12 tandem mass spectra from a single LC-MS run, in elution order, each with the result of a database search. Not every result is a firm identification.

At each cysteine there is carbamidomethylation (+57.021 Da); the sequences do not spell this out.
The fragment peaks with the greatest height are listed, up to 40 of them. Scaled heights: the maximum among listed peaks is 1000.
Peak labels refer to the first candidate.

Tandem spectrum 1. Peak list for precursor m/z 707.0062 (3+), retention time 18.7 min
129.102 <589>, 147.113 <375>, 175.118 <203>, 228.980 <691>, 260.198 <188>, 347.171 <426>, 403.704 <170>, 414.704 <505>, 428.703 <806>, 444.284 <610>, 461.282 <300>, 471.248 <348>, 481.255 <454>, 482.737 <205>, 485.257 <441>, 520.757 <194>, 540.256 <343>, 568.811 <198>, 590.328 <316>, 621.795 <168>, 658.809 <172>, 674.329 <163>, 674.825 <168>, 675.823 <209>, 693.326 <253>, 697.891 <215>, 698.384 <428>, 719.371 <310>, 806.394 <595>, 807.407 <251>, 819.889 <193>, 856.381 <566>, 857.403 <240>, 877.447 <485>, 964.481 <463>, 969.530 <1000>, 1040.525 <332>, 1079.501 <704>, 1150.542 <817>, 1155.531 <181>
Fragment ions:
* 129.102 = y1-H2O
* 147.113 = y1
* 347.171 = b7++
* 403.704 = y7++
* 428.703 = b8++
* 461.282 = y4
* 481.255 = b5
* 482.737 = y9++
* 520.757 = b10++
* 540.256 = y10++
* 590.328 = y5
* 621.795 = b12++
* 693.326 = b7
* 719.371 = y6
* 806.394 = y7
* 819.889 = y15++
* 856.381 = b8
* 877.447 = y8
* 964.481 = y9
* 1040.525 = b10
* 1079.501 = y10
* 1150.542 = y11
* 1155.531 = b11
Rank 1: KGTGHPDYIADSASEEASRK
Confidence: 99%
Could also be: none found
Error: -0.5 ppm | Backbone bonds with an ion: 12 of 19 | Neutral mass: 2117.997 Da | Order not fixed by the main ion series: K1-H5, P6-D7, A17-R19

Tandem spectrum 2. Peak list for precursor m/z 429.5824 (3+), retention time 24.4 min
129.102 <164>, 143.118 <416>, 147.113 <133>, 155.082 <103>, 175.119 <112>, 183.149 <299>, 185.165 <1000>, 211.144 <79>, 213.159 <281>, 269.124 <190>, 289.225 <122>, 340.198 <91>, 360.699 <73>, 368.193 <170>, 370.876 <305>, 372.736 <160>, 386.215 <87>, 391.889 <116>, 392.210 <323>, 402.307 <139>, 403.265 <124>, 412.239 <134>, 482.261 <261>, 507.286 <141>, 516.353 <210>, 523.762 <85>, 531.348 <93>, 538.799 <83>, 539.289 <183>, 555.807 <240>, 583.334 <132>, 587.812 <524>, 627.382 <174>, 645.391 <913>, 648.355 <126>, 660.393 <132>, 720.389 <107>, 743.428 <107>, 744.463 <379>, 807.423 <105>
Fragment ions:
* 175.119 = y1
* 183.149 = a2
* 211.144 = b2
* 360.699 = y6++
* 391.889 = y11+++
* 482.261 = y9++
* 538.799 = y10++
* 583.334 = y5
* 720.389 = y6
Rank 1: LPISGVHTLHGR
Confidence: 90%
Could also be: none found
Error: -0.1 ppm | Backbone bonds with an ion: 6 of 11 | Neutral mass: 1285.725 Da | Order not fixed by the main ion series: S4-V6, T8-G11

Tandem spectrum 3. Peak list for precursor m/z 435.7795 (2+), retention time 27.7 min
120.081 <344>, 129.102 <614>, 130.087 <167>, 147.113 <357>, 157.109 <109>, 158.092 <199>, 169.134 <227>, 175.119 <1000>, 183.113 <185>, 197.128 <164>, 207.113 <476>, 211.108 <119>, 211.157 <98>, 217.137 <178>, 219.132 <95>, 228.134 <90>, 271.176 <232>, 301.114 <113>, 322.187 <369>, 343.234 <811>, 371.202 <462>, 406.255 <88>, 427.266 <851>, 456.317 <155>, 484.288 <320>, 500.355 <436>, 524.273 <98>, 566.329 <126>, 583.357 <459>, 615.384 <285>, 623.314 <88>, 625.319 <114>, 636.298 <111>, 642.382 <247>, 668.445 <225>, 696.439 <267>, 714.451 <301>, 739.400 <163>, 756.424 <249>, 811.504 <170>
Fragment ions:
* 157.109 = y1-H2O
* 158.092 = y1-NH3
* 175.119 = y1
* 271.176 = y2-NH3
* 371.202 = b3
* 427.266 = precursor-NH3++
* 484.288 = b4
* 500.355 = y4
* 566.329 = b5-NH3
* 583.357 = b5
* 615.384 = y5
* 668.445 = a6
* 696.439 = b6
* 714.451 = y6
Rank 1: RVDIVLR
Confidence: 99%
Could also be: none found
Error: -0.3 ppm | Backbone bonds with an ion: 6 of 6 | Neutral mass: 869.544 Da | Order not fixed by the main ion series: none

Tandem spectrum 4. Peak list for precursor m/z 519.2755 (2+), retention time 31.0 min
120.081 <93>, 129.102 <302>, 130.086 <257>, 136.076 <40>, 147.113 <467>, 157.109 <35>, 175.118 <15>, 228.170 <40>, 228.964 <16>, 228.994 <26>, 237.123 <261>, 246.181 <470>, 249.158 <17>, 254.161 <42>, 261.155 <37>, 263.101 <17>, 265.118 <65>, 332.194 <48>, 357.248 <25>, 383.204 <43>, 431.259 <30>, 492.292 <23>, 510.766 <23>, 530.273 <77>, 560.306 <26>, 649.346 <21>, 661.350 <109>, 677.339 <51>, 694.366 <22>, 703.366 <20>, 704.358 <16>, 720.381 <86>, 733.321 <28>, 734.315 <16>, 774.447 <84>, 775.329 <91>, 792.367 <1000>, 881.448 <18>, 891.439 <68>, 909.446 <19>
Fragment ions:
* 120.081 = immonium F
* 129.102 = y1-H2O
* 130.086 = y1-NH3
* 147.113 = y1
* 228.170 = y2-H2O
* 246.181 = y2
* 254.161 = b2
* 263.101 = FD internal
* 383.204 = b3
* 510.766 = precursor-NH3++
* 530.273 = b4
* 649.346 = a5
* 677.339 = b5
* 792.367 = b6
* 881.448 = y7
* 891.439 = b7
Rank 1: RPEFFDVK
Confidence: 99%
Could also be: none found
Error: +2.2 ppm | Backbone bonds with an ion: 7 of 7 | Neutral mass: 1036.536 Da | Order not fixed by the main ion series: none

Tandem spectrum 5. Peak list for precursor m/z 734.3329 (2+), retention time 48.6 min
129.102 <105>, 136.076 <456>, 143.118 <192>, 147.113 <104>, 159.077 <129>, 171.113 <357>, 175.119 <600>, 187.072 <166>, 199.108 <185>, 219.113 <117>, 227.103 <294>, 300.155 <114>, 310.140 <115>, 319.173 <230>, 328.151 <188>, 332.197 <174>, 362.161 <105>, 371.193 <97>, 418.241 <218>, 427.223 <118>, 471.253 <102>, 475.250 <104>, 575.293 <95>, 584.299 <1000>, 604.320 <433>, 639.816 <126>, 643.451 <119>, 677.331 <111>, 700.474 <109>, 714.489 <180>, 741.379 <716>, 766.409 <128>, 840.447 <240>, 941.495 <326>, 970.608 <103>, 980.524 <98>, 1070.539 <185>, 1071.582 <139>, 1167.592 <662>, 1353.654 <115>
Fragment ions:
* 136.076 = immonium Y
* 159.077 = a2
* 175.119 = y1
* 187.072 = b2
* 766.409 = y6
* 980.524 = y8
Rank 1: GEGEDDVYEIVSR
Confidence: 90%
Could also be: none found
Error: -0.9 ppm | Backbone bonds with an ion: 4 of 12 | Neutral mass: 1466.651 Da | Order not fixed by the main ion series: G1-E2, G3-D5, D6-V7, Y8-S12

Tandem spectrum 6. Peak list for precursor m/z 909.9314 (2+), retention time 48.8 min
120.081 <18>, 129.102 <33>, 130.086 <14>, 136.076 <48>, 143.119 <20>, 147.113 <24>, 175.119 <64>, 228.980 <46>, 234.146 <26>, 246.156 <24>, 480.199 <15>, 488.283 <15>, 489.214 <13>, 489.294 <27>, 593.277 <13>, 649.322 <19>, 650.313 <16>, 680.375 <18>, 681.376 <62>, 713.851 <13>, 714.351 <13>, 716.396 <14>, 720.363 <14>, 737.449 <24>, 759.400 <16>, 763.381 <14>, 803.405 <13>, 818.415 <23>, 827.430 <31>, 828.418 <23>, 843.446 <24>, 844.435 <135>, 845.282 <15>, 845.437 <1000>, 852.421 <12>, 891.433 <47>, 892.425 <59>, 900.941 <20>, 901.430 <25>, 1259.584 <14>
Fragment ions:
* 129.102 = y1-H2O
* 130.086 = y1-NH3
* 136.076 = immonium Y
* 147.113 = y1
* 234.146 = y2
* 900.941 = precursor-H2O++
* 901.430 = precursor-NH3++
* 1259.584 = b11
Rank 1: ELGKSWNEVSEYYSK
Confidence: 60%
Could also be: none found
Neutral mass: 1817.848 Da

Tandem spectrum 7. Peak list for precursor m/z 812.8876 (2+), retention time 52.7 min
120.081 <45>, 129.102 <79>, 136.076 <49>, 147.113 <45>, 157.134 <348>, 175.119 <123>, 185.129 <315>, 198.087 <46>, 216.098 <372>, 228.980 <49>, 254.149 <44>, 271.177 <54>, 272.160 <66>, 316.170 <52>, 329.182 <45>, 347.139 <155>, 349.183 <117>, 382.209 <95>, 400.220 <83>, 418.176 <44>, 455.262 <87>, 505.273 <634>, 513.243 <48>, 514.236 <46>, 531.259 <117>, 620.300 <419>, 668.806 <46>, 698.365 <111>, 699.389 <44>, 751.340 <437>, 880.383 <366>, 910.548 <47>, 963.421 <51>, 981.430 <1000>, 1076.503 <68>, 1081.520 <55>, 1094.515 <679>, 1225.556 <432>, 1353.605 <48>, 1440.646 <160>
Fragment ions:
* 157.134 = a2
* 175.119 = y1
* 185.129 = b2
* 198.087 = SQ-H2O internal
* 216.098 = SQ internal
* 254.149 = b3-H2O
* 272.160 = b3
* 329.182 = LSQ internal
* 347.139 = SQM internal
* 349.183 = y3
* 382.209 = b4-H2O
* 400.220 = b4
* 505.273 = y5
* 514.236 = b5-NH3
* 531.259 = b5
* 620.300 = y6
* 751.340 = y7
* 880.383 = y8
* 963.421 = y9-H2O
* 981.430 = y9
* 1076.503 = y10-H2O
* 1094.515 = y10
* 1225.556 = y11
* 1353.605 = y12
* 1440.646 = y13
Rank 1: ALSQMLTEMDGVSSR
Confidence: 99%
Could also be: none found
Error: +0.6 ppm | Backbone bonds with an ion: 11 of 14 | Neutral mass: 1623.761 Da | Order not fixed by the main ion series: A1-L2, G11-V12

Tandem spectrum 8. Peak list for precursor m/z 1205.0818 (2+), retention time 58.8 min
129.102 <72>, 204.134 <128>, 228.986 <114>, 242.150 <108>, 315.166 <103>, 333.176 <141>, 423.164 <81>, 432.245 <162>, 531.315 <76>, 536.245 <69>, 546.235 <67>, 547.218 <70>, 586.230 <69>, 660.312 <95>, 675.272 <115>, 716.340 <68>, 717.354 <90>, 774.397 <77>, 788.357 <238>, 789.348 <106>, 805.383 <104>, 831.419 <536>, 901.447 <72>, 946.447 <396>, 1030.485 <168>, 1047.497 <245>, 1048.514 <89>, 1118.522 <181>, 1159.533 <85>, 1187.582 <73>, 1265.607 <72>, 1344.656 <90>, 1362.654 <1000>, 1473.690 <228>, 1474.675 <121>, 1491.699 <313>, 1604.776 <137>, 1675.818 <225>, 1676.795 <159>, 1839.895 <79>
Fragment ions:
* 129.102 = y1-H2O
* 204.134 = y2
* 242.150 = b2
* 315.166 = y3-H2O
* 333.176 = y3
* 432.245 = y4
* 531.315 = y5
* 716.340 = b7-H2O
* 774.397 = y8
* 788.357 = b8-NH3
* 805.383 = b8
* 831.419 = y9
* 901.447 = b9-NH3
* 946.447 = y10
* 1030.485 = b10-NH3
* 1047.497 = b10
* 1118.522 = y12
* 1265.607 = y13
* 1344.656 = b13-H2O
* 1362.654 = b13
* 1473.690 = y15-H2O
* 1474.675 = y15-NH3
* 1491.699 = y15
* 1604.776 = y16
* 1675.818 = y17
Rank 1: IQGGNTYAIEPFATDGGGEVVEGK
Confidence: 99%
Could also be: none found
Error: -0.2 ppm | Backbone bonds with an ion: 15 of 23 | Neutral mass: 2408.149 Da | Order not fixed by the main ion series: I1-Q2, G3-Y7, G17-E19, G23-K24

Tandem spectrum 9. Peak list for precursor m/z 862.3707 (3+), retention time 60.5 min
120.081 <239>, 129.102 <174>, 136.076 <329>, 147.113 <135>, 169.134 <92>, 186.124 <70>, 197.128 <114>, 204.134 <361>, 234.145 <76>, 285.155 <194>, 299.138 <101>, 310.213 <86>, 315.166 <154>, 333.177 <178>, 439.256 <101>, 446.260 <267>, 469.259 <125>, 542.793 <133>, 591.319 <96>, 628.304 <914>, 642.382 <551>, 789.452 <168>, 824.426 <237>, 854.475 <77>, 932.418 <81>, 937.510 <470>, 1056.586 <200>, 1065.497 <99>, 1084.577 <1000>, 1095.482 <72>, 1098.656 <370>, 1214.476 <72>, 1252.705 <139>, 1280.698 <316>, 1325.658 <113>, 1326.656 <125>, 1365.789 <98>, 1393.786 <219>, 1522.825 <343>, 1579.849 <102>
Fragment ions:
* 120.081 = immonium F
* 129.102 = y1-H2O
* 136.076 = immonium Y
* 147.113 = y1
* 932.418 = y8
* 1095.482 = y9
* 1214.476 = b10
Rank 1: ICPEHGEFEDLYYGDVGMYYK
Confidence: 60%
Could also be: none found
Neutral mass: 2584.090 Da

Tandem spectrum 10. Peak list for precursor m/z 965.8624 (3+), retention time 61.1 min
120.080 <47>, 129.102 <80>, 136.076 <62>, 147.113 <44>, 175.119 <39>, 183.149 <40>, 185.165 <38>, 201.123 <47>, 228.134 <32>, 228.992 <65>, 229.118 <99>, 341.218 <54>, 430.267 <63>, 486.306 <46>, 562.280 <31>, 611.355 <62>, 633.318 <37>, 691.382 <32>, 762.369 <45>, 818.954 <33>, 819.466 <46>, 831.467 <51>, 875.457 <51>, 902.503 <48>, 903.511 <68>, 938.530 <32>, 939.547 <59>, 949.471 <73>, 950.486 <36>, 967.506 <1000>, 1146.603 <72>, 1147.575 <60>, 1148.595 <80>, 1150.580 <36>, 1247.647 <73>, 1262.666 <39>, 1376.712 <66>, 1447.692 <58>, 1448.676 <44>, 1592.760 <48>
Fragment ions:
* 175.119 = y1
* 831.467 = y9
* 902.503 = y10
* 1147.575 = y12
Rank 1: KRPIVVVQSEDELAAINMASGAALTGVR
Confidence: 60%
Could also be: none found
Neutral mass: 2894.565 Da

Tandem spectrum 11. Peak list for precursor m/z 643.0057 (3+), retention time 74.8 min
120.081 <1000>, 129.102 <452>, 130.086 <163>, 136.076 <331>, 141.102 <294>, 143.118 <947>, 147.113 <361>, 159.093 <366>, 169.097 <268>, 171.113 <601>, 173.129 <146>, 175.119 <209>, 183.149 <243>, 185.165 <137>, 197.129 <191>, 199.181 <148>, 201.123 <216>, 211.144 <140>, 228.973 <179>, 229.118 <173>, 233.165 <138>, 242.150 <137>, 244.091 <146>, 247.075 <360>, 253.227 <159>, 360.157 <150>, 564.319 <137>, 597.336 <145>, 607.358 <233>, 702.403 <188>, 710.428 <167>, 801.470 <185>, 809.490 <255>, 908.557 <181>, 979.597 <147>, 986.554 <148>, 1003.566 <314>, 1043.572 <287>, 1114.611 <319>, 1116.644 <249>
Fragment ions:
* 129.102 = y1-H2O
* 130.086 = y1-NH3
* 147.113 = y1
* 173.129 = y3++
* 247.075 = b2
* 597.336 = y5
* 710.428 = y6
* 809.490 = y7
* 908.557 = y8
* 979.597 = y9
Rank 1: MDMLIDQTAVVIDHVVK
Confidence: 99%
Could also be: none found
Error: -0.1 ppm | Backbone bonds with an ion: 8 of 16 | Neutral mass: 1925.995 Da | Order not fixed by the main ion series: M1-D2, M3-T8, D13-H14

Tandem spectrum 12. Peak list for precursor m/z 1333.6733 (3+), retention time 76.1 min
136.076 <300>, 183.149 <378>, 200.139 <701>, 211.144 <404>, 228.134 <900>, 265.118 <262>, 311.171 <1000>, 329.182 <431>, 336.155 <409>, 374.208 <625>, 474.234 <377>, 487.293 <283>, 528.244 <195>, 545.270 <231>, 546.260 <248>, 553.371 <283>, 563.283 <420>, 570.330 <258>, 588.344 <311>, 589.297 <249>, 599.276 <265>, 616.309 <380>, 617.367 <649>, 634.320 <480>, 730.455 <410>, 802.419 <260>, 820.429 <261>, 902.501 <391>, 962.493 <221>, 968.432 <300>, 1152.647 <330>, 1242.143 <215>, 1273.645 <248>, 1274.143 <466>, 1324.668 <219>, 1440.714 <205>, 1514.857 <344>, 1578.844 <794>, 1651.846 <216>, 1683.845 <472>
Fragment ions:
* 136.076 = immonium Y
* 183.149 = PI-CO internal
* 200.139 = a2
* 211.144 = PI internal
* 228.134 = b2
* 265.118 = TY internal
* 311.171 = b3-H2O
* 329.182 = b3
* 336.155 = TYA internal
* 474.234 = b4-H2O
* 545.270 = b5-H2O
* 546.260 = b5-NH3
* 553.371 = y5-CH4SO
* 563.283 = b5
* 616.309 = b6-H2O
* 617.367 = y5
* 634.320 = b6
* 730.455 = y6
* 902.501 = y8
* 1152.647 = y10
* 1273.645 = y23++
* 1274.143 = y23++ isotope
* 1514.857 = y14-CH4SO
* 1578.844 = y14
Rank 1: NLTYAAPIFLTM(+15.99)TPVENNIEGDPTEVHIGDIPIM(+15.99)LK
Confidence: 90%
Could also be: none found
Error: -1.9 ppm | Backbone bonds with an ion: 10 of 35 | Neutral mass: 3997.998 Da | Order not fixed by the main ion series: N1-L2, Y4-A5, P7-T13, P14-D22, P23-V26, H27-I28, G29-D30, P32-K36

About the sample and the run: Experimental condition: organism: Metallosphaera javensis; material: whole cells; treatment: none (host monoculture). Digested with trypsin. Precursors were fragmented using HCD; instrument: Orbitrap Exploris 480.